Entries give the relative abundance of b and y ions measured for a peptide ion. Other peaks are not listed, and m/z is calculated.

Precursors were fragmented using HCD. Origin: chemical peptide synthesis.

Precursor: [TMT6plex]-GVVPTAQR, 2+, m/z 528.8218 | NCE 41
175.119 = 100 (y1);
287.192 = 17 (b1);
303.178 = 5 (y2);
374.215 = 6 (y3);
386.260 = 69 (b2);
485.328 = 96 (b3);
572.315 = 25 (y5);
671.383 = 11 (y6);
683.429 = 21 (b5);
754.466 = 13 (b6);
770.452 = 7 (y7)

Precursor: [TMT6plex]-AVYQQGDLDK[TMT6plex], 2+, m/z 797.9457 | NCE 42
301.207 = 100 (b1);
376.276 = 67 (y1);
400.276 = 61 (b2);
491.303 = 10 (y2);
563.339 = 21 (b3);
604.387 = 16 (y3);
691.398 = 12 (b4);
719.414 = 3 (y4);
776.435 = 9 (y5);
819.456 = 4 (b5);
876.478 = 1 (b6);
904.494 = 4 (y6);
991.505 = 7 (b7);
1032.552 = 1 (y7);
1195.616 = 3 (y8);
1219.616 = 2 (b9);
1294.684 = 1 (y9)

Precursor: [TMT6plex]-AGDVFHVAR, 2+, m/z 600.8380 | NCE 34
175.119 = 82 (y1);
246.156 = 13 (y2);
301.207 = 18 (b1);
345.224 = 8 (y3);
358.229 = 4 (b2);
428.729 = 100 (b6(2+));
473.256 = 97 (b3);
478.264 = 24 (b7(2+));
482.283 = 9 (y4);
513.782 = 14 (b8(2+));
572.324 = 38 (b4);
629.352 = 15 (y5);
719.393 = 93 (b5);
728.420 = 63 (y6);
856.451 = 32 (b6);
900.469 = 16 (y8);
955.520 = 15 (b7);
1026.557 = 17 (b8)

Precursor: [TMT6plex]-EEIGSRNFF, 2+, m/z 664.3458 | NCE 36
313.155 = 15 (y2);
359.213 = 47 (b1);
427.198 = 2 (y3);
451.251 = 69 (b6(2+));
488.255 = 100 (b2);
508.272 = 47 (b7(2+));
581.806 = 38 (b8(2+));
583.299 = 8 (y4);
601.339 = 76 (b3);
658.361 = 69 (b4);
670.331 = 9 (y5);
727.352 = 46 (y6);
745.393 = 52 (b5);
840.436 = 66 (y7);
901.494 = 5 (b6);
969.479 = 64 (y8)

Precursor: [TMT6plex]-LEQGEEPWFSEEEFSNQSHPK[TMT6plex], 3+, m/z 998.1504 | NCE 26
305.697 = 6 (y3(2+));
343.254 = 8 (b1);
349.213 = 4 (y4(2+));
376.276 = 13 (y1);
413.243 = 3 (y5(2+));
470.264 = 6 (y6(2+));
472.297 = 7 (b2);
473.328 = 100 (y2);
513.780 = 12 (y7(2+));
587.314 = 14 (y8(2+));
600.355 = 3 (b3);
610.387 = 12 (y3);
651.836 = 8 (y9(2+));
657.377 = 3 (b4);
697.419 = 15 (y4);
716.357 = 5 (y10(2+));
780.878 = 4 (y11(2+));
786.419 = 9 (b5);
824.394 = 6 (y12(2+));
825.478 = 5 (y5);
897.928 = 5 (y13(2+));
915.462 = 41 (b6);
939.521 = 5 (y6);
1026.553 = 11 (y7);
1039.495 = 11 (y15(2+));
1173.621 = 5 (y8);
1198.594 = 10 (b8);
1260.561 = 9 (b19(2+));
1261.077 = 13 (y19(2+));
1302.664 = 4 (y9);
1345.663 = 7 (b9);
1432.695 = 3 (b10)

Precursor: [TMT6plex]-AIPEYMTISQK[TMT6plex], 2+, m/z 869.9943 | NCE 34
301.207 = 67 (b1);
376.276 = 17 (y1);
414.291 = 100 (b2);
504.334 = 9 (y2);
591.366 = 31 (y3);
640.387 = 9 (b4);
663.352 = 3 (y9(2+));
704.450 = 9 (y4);
719.894 = 2 (y10(2+));
803.450 = 6 (b5);
805.498 = 13 (y5);
934.491 = 5 (b6);
936.539 = 10 (y6);
1035.538 = 7 (b7);
1099.602 = 7 (y7);
1148.622 = 4 (b8);
1228.645 = 3 (y8);
1235.654 = 2 (b9);
1325.697 = 65 (y9);
1438.781 = 5 (y10)

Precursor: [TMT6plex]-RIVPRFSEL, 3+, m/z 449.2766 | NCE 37
132.102 = 78 (y1);
193.639 = 100 (b1(2+));
250.181 = 14 (b2(2+));
261.145 = 2 (y2);
299.716 = 37 (b3(2+));
348.242 = 8 (b4(2+));
374.703 = 2 (y6(2+));
386.271 = 14 (b1);
426.292 = 12 (b5(2+));
499.355 = 3 (b2);
499.827 = 5 (b6(2+));
543.343 = 8 (b7(2+));
598.424 = 8 (b3);
607.864 = 8 (b8(2+));
651.346 = 2 (y5);
748.399 = 38 (y6);
847.467 = 14 (y7);
960.551 = 11 (y8)

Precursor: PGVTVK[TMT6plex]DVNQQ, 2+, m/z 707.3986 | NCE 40
147.076 = 20 (y1);
155.081 = 100 (b2);
254.150 = 33 (b3);
275.135 = 3 (y2);
355.198 = 12 (b4);
406.266 = 12 (b6(2+));
454.266 = 2 (b5);
463.779 = 20 (b7(2+));
570.335 = 2 (b9(2+));
811.524 = 7 (b6);
926.551 = 26 (b7);
960.531 = 9 (y6);
1025.619 = 5 (b8);
1059.600 = 4 (y7);
1139.662 = 5 (b9);
1160.647 = 5 (y8)

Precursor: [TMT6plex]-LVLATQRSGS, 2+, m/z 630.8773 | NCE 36
106.050 = 4 (y1);
163.071 = 4 (y2);
250.103 = 5 (y3);
343.254 = 100 (b1);
406.204 = 8 (y4);
442.323 = 75 (b2);
506.329 = 39 (b7(2+));
534.263 = 5 (y5);
549.845 = 10 (b8(2+));
555.407 = 60 (b3);
578.356 = 12 (b9(2+));
626.444 = 66 (b4);
635.311 = 14 (y6);
706.348 = 30 (y7);
727.492 = 25 (b5);
819.432 = 50 (y8);
855.550 = 15 (b6);
918.500 = 59 (y9)

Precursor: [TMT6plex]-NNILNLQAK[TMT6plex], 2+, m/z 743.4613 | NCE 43
344.213 = 45 (b1);
376.276 = 41 (y1);
447.313 = 39 (y2);
458.256 = 100 (b2);
571.340 = 52 (b3);
575.371 = 21 (y3);
684.424 = 26 (b4);
688.456 = 12 (y4);
798.467 = 33 (b5);
802.498 = 15 (y5);
911.551 = 9 (b6);
915.582 = 11 (y6);
1028.667 = 2 (y7);
1039.610 = 6 (b7);
1110.647 = 2 (b8);
1142.709 = 1 (y8)

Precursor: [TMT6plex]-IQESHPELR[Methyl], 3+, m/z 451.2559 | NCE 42
189.135 = 41 (y1);
264.661 = 13 (y4(2+));
302.219 = 67 (y2);
333.190 = 2 (y5(2+));
343.254 = 50 (b1);
412.727 = 1 (b5(2+));
431.261 = 28 (y3);
471.313 = 62 (b2);
528.314 = 100 (y4);
600.355 = 72 (b3);
665.373 = 5 (y5);
687.387 = 36 (b4);
752.405 = 3 (y6);
824.446 = 1 (b5);
881.448 = 3 (y7);
1009.506 = 1 (y8)

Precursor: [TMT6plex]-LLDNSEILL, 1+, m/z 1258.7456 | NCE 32
343.254 = 33 (b1);
456.338 = 25 (b2);
571.365 = 63 (b3);
685.408 = 23 (b4);
772.440 = 24 (b5);
901.483 = 100 (b6);
1014.567 = 60 (b7);
1127.651 = 38 (b8)

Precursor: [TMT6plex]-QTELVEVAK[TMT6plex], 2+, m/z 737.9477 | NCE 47
358.229 = 98 (b1);
376.276 = 48 (y1);
447.313 = 39 (y2);
459.276 = 35 (b2);
546.381 = 18 (y3);
588.319 = 100 (b3);
675.424 = 11 (y4);
701.403 = 48 (b4);
774.492 = 5 (y5);
800.472 = 21 (b5);
887.576 = 2 (y6);
929.514 = 18 (b6);
1028.583 = 3 (b7);
1117.667 = 1 (y8)